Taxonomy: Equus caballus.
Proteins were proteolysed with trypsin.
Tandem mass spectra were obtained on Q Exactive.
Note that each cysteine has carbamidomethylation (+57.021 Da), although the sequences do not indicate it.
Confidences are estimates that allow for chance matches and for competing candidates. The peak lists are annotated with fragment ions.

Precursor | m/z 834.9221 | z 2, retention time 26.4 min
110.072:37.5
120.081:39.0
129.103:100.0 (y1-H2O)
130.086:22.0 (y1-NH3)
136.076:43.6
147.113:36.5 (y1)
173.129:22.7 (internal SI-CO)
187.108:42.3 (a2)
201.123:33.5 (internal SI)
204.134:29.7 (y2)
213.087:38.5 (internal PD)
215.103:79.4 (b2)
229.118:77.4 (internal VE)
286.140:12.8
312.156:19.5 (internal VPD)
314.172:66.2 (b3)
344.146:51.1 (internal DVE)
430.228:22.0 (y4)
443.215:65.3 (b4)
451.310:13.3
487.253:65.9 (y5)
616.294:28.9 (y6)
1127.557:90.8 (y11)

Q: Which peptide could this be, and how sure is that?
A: VDVEVPDVSIEGPEGK (almost certain, 99%)

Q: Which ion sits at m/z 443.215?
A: The peak at m/z 443.215 is b4: the first 4 residues (VDVE), charge 1+.